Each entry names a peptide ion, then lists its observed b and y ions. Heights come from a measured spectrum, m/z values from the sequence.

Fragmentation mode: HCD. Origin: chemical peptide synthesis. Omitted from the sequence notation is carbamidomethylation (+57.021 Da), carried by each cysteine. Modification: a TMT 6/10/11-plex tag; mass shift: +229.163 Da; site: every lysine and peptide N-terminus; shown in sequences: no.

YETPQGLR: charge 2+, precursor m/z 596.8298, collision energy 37
175.119 849 y1
288.203 40 y2
345.224 100 y3
393.234 350 b1
473.283 30 y4
522.276 669 b2
570.336 310 y5
623.324 999 b3
671.383 440 y6
800.426 350 y7
848.435 270 b5
905.457 490 b6

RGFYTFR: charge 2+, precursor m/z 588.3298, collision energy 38
175.119 999 y1
322.187 80 y2
377.216 40 b4^2
386.271 130 b1
423.235 30 y3
427.740 70 b5^2
586.298 40 y4
753.424 40 b4
790.388 270 y6
854.472 50 b5

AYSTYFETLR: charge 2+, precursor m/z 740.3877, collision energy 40
175.119 350 y1
288.203 280 y2
301.207 999 b1
389.251 639 y3
464.271 539 b2
518.293 60 y4
551.303 759 b3
652.350 310 b4
665.362 70 y5
815.414 360 b5
828.425 70 y6
929.473 110 y7
962.482 230 b6
1016.505 190 y8
1091.525 320 b7
1179.568 190 y9
1305.656 80 b9

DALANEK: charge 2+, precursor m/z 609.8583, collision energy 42
345.197 999 b1
376.276 819 y1
416.234 759 b2
505.318 280 y2
529.318 729 b3
600.355 420 b4
619.361 320 y3
690.398 480 y4
714.398 200 b5
803.482 190 y5
843.441 220 b6
874.520 240 y6

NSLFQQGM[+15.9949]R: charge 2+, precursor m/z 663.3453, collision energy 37
175.119 666 y1
344.213 555 b1
431.245 555 b2
544.329 999 b3
691.398 888 b4
819.456 666 b5
947.515 222 b6
1004.536 222 b7

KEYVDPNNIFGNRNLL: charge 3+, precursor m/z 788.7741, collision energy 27
358.739 40 b2^2
440.271 40 b3^2
489.805 50 b4^2
547.318 999 b5^2
595.845 10 b6^2
636.346 30 y11^2
652.866 40 b7^2
686.394 30 y6
709.888 110 b8^2
766.430 90 b9^2
833.463 80 y7
839.964 20 b10^2
946.547 10 y8
1060.590 10 y9
1093.629 20 b5
1271.686 120 y11